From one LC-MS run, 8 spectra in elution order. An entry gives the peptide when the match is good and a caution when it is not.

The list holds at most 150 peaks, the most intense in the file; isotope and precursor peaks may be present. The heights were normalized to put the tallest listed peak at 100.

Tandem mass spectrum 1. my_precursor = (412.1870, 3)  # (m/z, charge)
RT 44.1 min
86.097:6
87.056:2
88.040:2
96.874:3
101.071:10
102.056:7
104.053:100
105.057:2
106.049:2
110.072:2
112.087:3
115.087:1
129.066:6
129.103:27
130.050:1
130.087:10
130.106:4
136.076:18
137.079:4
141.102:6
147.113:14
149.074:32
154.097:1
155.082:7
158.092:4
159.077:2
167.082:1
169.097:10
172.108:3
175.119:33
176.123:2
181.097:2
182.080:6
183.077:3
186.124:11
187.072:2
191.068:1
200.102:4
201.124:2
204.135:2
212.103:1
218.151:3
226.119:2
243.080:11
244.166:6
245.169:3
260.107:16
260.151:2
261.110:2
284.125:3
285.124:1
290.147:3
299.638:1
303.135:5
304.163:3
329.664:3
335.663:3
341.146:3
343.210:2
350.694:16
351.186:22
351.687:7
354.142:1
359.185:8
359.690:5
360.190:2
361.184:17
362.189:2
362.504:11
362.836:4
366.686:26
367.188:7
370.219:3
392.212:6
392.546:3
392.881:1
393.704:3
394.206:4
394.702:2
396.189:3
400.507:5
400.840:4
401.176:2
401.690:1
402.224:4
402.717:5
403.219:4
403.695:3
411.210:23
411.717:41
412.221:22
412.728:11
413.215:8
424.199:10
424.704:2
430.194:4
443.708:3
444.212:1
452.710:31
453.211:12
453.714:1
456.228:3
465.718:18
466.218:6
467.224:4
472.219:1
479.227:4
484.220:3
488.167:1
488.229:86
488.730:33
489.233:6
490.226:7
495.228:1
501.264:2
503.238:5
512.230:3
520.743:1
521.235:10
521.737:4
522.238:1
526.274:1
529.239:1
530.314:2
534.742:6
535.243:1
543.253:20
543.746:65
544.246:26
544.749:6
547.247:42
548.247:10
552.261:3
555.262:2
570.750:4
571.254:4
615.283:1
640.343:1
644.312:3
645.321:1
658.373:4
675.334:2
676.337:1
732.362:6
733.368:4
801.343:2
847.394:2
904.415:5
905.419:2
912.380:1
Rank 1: MQAGDK(cam)GEADR (medium)
Peaks accounted for:
Imm-D	88.040
Imm-Q	101.071
Imm-E	102.056
Imm-M	104.053
Imm-M M+1	105.057
Imm-R-NH3	112.087
int. AG	129.066
y1-NH3	158.092
int. GE-CO	159.077
int. QA-CO	172.108
y1	175.119
y1 M+1	176.123
y3^2	181.097
int. GE	187.072
int. QA	200.102
b2-NH3	243.080
b2	260.107
b2 M+1	261.110
y2	290.147
y3	361.184
y3 M+1	362.189
y6^2	366.686
y6^2 M+1	367.188
y7^2	424.199
y7^2 M+1	424.704
y8-H2O^2	443.708
y8-H2O^2 M+1	444.212
y8^2	452.710
y8^2 M+1	453.211
y8^2 M+2	453.714
y4-H2O	472.219
y9-H2O^2	479.227
y9^2	488.229
y9^2 M+1	488.730
y9^2 M+2	489.233
y4	490.226
y5-H2O	529.239
y10-H2O^2	543.253
y10-NH3^2	543.746
y10-NH3^2 M+1	544.246
y10-NH3^2 M+2	544.749
y5	547.247
y5 M+1	548.247
y10^2	552.261
y6	732.362
y6 M+1	733.368
y7	847.394
y8	904.415
y8 M+1	905.419

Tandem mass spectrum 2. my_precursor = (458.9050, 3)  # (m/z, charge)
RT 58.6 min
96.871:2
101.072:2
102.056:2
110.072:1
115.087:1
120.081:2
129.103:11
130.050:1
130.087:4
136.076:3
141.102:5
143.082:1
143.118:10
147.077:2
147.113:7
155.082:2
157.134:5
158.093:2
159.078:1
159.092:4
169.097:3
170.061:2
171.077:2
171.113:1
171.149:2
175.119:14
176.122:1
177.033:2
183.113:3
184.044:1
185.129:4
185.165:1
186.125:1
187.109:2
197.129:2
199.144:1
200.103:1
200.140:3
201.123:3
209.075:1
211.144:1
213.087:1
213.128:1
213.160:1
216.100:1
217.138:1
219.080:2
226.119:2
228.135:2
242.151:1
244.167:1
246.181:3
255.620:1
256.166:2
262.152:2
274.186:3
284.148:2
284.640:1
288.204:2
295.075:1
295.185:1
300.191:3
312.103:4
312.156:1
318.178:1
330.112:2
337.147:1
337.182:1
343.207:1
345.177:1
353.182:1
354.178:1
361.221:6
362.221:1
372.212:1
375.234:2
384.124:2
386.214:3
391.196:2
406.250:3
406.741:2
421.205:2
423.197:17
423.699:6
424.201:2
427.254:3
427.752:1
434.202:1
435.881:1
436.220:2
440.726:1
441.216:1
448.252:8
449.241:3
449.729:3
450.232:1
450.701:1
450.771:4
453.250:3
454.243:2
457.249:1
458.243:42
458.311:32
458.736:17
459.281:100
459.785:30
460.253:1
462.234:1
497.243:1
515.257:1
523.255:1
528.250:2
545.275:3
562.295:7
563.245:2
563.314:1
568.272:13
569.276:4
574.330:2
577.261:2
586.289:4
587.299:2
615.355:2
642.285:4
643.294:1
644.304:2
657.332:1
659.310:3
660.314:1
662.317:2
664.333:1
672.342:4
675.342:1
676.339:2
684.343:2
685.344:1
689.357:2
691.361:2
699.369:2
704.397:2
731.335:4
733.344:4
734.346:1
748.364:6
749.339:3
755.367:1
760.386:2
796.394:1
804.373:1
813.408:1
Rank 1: (cam)-EGKVDLNNSSVR (low) / EGK(cam)VDLNNSSVR (very low)
The fragments leave the site open.
Peaks accounted for under the best match:
Imm-E	102.056
y1-NH3	158.093
a1	159.078
y1	175.119
y1 M+1	176.122
a2	216.100
y2	274.186
b5-H2O^2	284.640
y3-H2O	343.207
b3-H2O	354.178
y3	361.221
y3 M+1	362.221
y7-H2O^2	386.214
y4	448.252
b4-H2O	453.250
y5-NH3	545.275
y5	562.295
b5-H2O	568.272
b5-H2O M+1	569.276
b5	586.289
y6-NH3	659.310
y6-NH3 M+1	660.314
y6	676.339
b6	699.369
b7-NH3	796.394
b7	813.408

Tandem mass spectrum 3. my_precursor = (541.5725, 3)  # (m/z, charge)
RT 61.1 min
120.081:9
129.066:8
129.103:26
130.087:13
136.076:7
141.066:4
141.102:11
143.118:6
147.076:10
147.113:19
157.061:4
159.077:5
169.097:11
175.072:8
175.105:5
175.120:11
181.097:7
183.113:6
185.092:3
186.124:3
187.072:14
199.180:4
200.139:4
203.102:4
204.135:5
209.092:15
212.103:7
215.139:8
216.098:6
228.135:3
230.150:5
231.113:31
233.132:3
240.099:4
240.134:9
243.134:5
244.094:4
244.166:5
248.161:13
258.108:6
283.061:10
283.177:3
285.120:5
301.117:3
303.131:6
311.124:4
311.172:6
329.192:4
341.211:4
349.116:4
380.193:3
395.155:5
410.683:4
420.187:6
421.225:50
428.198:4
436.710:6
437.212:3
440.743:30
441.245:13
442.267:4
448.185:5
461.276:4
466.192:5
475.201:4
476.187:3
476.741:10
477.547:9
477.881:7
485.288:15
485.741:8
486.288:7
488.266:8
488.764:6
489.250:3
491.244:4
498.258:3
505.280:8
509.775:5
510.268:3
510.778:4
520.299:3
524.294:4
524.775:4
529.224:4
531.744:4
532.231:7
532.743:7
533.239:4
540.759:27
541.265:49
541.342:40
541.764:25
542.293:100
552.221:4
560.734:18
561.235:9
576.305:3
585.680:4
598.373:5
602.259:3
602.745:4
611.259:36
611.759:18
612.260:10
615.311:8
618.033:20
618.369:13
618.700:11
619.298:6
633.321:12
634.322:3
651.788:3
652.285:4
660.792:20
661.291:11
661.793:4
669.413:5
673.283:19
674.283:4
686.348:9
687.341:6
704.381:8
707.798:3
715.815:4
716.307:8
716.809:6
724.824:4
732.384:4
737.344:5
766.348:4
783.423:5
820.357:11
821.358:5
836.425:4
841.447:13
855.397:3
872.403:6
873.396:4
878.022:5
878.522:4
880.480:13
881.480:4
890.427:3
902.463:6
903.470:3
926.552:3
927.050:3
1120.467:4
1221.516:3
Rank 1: SSQVTGNEFGSC(cam)H(cam)R (fairly high)
Peaks accounted for:
Imm-F	120.081
a2	147.076
b2-H2O	157.061
b2	175.072
y1	175.120
b3-H2O	285.120
int. GNE	301.117
b3	303.131
y6^2	410.683
int. GNEF	448.185
y7-H2O^2	466.192
y7^2	475.201
y3	529.224
y8^2	532.231
y9-NH3^2	552.221
y9^2	560.734
y9^2 M+1	561.235
y10-H2O^2	602.259
y10-NH3^2	602.745
y10^2	611.259
y10^2 M+1	611.759
y10^2 M+2	612.260
y11-H2O^2	651.788
y11-NH3^2	652.285
y11^2	660.792
y11^2 M+1	661.291
y11^2 M+2	661.793
y5	673.283
y5 M+1	674.283
y12-H2O^2	715.815
y12-NH3^2	716.307
y12-NH3^2 M+1	716.809
y12^2	724.824
y6	820.357
y6 M+1	821.358
y9	1120.467
y10	1221.516

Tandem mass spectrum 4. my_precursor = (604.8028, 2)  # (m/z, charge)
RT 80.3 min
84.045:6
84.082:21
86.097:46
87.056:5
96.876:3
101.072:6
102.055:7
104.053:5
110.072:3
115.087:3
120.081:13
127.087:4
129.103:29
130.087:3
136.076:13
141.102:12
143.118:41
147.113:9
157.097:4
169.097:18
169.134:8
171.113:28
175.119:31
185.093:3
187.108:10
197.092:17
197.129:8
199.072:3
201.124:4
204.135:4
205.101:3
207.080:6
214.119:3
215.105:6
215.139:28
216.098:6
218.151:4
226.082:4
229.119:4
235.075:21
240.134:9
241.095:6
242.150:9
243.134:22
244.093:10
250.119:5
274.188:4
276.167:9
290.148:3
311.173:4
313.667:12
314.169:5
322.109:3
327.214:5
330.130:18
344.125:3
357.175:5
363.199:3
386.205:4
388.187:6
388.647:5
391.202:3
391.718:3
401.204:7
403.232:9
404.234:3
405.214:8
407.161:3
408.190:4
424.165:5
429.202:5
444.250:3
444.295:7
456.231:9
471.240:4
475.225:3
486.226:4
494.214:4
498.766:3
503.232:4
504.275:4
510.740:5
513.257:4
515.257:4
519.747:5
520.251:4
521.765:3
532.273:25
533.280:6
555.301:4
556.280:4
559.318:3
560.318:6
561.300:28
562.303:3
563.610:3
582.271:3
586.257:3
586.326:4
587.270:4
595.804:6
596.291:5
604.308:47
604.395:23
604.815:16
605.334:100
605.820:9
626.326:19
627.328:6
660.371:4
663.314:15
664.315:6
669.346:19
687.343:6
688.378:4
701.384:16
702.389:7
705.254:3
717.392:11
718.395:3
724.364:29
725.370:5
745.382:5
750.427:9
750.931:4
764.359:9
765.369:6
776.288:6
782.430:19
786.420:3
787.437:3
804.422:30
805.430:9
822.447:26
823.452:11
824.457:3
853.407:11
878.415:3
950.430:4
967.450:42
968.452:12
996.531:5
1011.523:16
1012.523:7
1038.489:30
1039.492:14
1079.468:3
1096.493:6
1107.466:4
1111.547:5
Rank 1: AVAM(diox)SGTDGLVR (fairly high)
Peaks accounted for:
Imm-L/I	86.097
Imm-M	104.053
a2	143.118
b2	171.113
y1	175.119
b3	242.150
y2	274.188
int. AM(diox)S	322.109
y4	444.295
y9-H2O^2	475.225
y10-H2O^2	510.740
y10^2	519.747
y10^2 M+1	520.251
y5	559.318
parent-H2O^2	595.804
parent-NH3^2	596.291
y6	660.371
y7	717.392
y7 M+1	718.395
y8-H2O	786.420
y8	804.422
y8 M+1	805.430
y9-NH3	950.430
y9	967.450
y9 M+1	968.452
y10	1038.489
y10 M+1	1039.492

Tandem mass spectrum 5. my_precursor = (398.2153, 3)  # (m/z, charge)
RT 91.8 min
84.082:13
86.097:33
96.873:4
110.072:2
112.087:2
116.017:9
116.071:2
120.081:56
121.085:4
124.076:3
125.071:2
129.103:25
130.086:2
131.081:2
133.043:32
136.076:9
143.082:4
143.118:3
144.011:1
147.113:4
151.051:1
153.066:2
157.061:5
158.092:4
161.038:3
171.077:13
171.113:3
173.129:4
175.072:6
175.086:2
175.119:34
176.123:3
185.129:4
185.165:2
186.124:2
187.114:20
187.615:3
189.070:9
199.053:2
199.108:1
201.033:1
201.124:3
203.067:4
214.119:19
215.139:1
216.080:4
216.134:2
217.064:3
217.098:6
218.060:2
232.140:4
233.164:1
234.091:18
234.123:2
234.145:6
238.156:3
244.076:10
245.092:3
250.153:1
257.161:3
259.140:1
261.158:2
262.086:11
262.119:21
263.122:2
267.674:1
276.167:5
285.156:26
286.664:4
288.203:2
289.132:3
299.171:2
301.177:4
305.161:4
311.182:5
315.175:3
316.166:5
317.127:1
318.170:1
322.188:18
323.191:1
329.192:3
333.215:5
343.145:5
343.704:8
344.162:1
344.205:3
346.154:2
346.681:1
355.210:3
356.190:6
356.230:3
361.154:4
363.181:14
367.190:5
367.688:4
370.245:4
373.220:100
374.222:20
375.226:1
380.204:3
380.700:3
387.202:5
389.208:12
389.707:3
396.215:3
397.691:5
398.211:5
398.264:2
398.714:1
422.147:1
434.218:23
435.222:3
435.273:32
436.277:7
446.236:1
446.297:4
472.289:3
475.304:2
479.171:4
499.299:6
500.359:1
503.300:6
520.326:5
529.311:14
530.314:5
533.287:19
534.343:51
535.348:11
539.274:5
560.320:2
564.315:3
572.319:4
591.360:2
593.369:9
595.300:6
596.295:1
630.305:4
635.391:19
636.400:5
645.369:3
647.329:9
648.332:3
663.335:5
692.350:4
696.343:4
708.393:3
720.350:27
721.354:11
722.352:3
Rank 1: KIGGFC(cam)GVPTR via the M+1 peak (high)
Peaks accounted for:
Imm-K-NH3	84.082
Imm-L/I	86.097
Imm-R-NH3	112.087
Imm-F	120.081
Imm-F M+1	121.085
Imm-C(cam)	133.043
y1-NH3	158.092
y1	175.119
y1 M+1	176.123
y3^2	187.114
y3^2 M+1	187.615
y2-NH3	259.140
int. GGF	262.119
int. GGF M+1	263.122
y2	276.167
int. C(cam)GV	317.127
y3-H2O	355.210
y3-NH3	356.190
b4	356.230
y3	373.220
y3 M+1	374.222
y3 M+2	375.226
int. GGFC(cam)	422.147
y4	472.289
a5	475.304
b5	503.300
y5	529.311
y5 M+1	530.314
b6	663.335
b7	720.350
b7 M+1	721.354
b7 M+2	722.352

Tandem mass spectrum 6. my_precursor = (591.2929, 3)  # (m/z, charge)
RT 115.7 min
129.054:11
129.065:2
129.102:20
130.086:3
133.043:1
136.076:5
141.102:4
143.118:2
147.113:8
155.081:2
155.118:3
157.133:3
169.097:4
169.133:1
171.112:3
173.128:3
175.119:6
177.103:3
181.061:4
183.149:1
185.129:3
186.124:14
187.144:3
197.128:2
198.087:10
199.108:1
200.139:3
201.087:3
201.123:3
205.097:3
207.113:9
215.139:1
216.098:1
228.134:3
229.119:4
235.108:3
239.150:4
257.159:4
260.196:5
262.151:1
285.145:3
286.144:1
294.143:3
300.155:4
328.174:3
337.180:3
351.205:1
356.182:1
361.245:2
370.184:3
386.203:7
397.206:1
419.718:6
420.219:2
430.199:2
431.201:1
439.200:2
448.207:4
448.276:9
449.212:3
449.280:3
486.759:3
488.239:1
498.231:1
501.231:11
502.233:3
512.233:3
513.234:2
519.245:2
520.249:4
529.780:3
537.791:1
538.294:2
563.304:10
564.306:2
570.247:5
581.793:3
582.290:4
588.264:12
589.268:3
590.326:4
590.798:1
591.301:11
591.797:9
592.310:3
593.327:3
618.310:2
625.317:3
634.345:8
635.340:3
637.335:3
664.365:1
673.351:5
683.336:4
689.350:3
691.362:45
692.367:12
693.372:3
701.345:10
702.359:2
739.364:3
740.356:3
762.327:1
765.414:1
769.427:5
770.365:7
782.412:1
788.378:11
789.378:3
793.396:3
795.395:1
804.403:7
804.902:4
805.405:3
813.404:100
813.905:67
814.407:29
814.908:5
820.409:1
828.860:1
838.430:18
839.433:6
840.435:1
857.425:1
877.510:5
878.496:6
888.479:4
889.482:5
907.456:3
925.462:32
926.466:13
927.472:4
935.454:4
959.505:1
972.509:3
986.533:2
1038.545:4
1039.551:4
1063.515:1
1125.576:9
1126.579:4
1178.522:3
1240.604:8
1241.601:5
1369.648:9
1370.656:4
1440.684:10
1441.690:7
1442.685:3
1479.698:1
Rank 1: APPEVVAEC(cam)QANLDEK via the M+2 peak (medium)
Peaks accounted for:
y1-H2O	129.102
y1-NH3	130.086
Imm-C(cam)	133.043
a2	141.102
y1	147.113
b2	169.097
y13^3	502.233
b6	593.327
y5	618.310
b7	664.365
y6	689.350

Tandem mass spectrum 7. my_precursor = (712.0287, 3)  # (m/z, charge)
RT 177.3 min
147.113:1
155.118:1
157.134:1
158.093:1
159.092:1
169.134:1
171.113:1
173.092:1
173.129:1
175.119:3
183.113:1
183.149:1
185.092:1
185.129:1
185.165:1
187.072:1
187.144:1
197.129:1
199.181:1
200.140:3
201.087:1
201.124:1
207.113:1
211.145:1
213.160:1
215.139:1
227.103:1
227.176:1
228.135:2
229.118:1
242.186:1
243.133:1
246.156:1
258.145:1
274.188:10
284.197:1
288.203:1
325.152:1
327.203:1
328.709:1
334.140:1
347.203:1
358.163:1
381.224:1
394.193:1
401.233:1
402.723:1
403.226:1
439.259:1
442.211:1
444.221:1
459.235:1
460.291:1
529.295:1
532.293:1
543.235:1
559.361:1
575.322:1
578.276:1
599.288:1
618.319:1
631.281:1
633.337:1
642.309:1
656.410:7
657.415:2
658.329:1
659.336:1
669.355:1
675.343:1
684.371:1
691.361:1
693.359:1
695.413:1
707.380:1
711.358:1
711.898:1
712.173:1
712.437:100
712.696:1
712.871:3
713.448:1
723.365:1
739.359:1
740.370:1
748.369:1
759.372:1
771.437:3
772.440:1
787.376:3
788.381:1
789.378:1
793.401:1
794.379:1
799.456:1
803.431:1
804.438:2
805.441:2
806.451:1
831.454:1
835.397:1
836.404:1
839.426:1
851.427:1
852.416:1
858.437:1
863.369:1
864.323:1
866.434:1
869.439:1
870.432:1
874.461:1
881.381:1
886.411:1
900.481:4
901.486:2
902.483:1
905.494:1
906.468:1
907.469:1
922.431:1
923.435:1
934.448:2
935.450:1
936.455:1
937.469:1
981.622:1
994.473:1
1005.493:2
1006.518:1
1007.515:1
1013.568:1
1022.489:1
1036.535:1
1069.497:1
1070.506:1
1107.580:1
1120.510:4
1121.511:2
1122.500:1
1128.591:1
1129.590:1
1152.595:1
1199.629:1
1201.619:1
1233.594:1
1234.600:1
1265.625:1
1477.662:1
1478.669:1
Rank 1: RMIQEEFADLEDPVLTAR via the M+1 peak (high)
Peaks accounted for:
y1-NH3	158.093
y1	175.119
b3^2	201.124
y2	246.156
y6^2	328.709
int. FAD	334.140
y3	347.203
int. DLE	358.163
b6^2	394.193
b3	401.233
y4	460.291
b4	529.295
y5	559.361
y6	656.410
y6 M+1	657.415
b5	658.329
b5 M+1	659.336
y7	771.437
y7 M+1	772.440
b6	787.376
b6 M+1	788.381
b6 M+2	789.378
y14-NH3^2	794.379
y8	900.481
y8 M+1	901.486
y8 M+2	902.483
b7	934.448
b7 M+1	935.450
b7 M+2	936.455
b8	1005.493
y9	1013.568
b9	1120.510
b9 M+1	1121.511
y10	1128.591
y10 M+1	1129.590
y11	1199.629
b10	1233.594
b10 M+1	1234.600
b12	1477.662
b12 M+1	1478.669

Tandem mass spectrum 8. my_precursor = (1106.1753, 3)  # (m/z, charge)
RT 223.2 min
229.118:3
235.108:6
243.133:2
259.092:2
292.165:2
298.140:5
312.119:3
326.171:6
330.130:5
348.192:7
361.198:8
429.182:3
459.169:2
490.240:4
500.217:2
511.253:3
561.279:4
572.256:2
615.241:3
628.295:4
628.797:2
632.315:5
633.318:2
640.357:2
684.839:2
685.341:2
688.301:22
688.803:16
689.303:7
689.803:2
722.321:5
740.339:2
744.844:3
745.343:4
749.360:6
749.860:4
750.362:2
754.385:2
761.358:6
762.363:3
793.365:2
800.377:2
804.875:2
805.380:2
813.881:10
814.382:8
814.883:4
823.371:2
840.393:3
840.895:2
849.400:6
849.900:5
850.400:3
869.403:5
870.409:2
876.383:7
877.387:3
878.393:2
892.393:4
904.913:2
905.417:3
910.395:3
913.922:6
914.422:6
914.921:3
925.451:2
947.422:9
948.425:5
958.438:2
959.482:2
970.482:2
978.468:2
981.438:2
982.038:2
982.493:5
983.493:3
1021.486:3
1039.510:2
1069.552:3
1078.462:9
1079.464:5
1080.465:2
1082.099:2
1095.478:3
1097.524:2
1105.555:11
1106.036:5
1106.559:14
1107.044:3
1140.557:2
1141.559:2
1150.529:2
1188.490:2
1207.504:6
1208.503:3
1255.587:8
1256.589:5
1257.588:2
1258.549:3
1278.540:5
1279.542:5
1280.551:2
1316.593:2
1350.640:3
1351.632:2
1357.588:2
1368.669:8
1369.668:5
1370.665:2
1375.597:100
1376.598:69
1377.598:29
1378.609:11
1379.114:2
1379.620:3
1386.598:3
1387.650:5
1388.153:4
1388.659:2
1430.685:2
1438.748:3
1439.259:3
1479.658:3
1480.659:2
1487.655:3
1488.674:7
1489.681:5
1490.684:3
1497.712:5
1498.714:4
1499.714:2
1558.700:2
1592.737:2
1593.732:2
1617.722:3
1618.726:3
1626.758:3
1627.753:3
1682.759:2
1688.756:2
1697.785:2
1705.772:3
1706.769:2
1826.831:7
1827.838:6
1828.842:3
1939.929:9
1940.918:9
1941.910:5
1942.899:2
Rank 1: AYIYKN(deam)DLGTDIEEAEIPAEMADEAAEWR via the M+2 peak (fairly high)
Peaks accounted for:
int. DL	229.118
b2	235.108
int. IE	243.133
int. EE	259.092
int. YK	292.165
int. PAE	298.140
int. EEA-H2O	312.119
int. EEA	330.130
b3	348.192
y2	361.198
int. PAEM	429.182
int. EEAE	459.169
y3	490.240
int. PAEMA	500.217
b4	511.253
y4	561.279
int. PAEMAD	615.241
b11^2	628.295
b11^2 M+1	628.797
y5	632.315
y5 M+1	633.318
b12^2	684.839
b12^2 M+1	685.341
y12^2	688.301
y12^2 M+1	688.803
y12^2 M+2	689.303
y12^2 M+3	689.803
y13^2	744.844
y13^2 M+1	745.343
b13^2	749.360
b13^2 M+1	749.860
b13^2 M+2	750.362
y6	761.358
y6 M+1	762.363
b14-H2O^2	804.875
b14-H2O^2 M+1	805.380
b14^2	813.881
b14^2 M+1	814.382
b14^2 M+2	814.883
b15-H2O^2	840.393
b15-H2O^2 M+1	840.895
b15^2	849.400
b15^2 M+1	849.900
b15^2 M+2	850.400
b7	869.403
b7 M+1	870.409
y7	876.383
y7 M+1	877.387
y7 M+2	878.393
b16-H2O^2	904.913
b16-H2O^2 M+1	905.417
b16^2	913.922
b16^2 M+1	914.422
b16^2 M+2	914.921
y8	947.422
y8 M+1	948.425
b8	982.493
b8 M+1	983.493
b9	1039.510
y9	1078.462
y9 M+1	1079.464
y9 M+2	1080.465
b10	1140.557
b10 M+1	1141.559
y10	1207.504
y10 M+1	1208.503
b11	1255.587
b11 M+1	1256.589
b11 M+2	1257.588
y11	1278.540
y11 M+1	1279.542
y11 M+2	1280.551
y12-H2O	1357.588
b12	1368.669
b12 M+1	1369.668
b12 M+2	1370.665
y12	1375.597
y12 M+1	1376.598
y12 M+2	1377.598
y12 M+3	1378.609
y13	1488.674
y13 M+1	1489.681
y13 M+2	1490.684
b13	1497.712
b13 M+1	1498.714
b13 M+2	1499.714
y14	1617.722
y14 M+1	1618.726
b14	1626.758
b14 M+1	1627.753
y15	1688.756
b15	1697.785
b16	1826.831
b16 M+1	1827.838
b16 M+2	1828.842
b17	1939.929
b17 M+1	1940.918
b17 M+2	1941.910
b17 M+3	1942.899

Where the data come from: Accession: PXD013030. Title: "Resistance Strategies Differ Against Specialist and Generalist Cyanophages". Sample conditions: organism: Synechococcus; treatment: cyanophage infection. The digest was prepared with trypsin. Instrument: Q Exactive; fragmentation: HCD.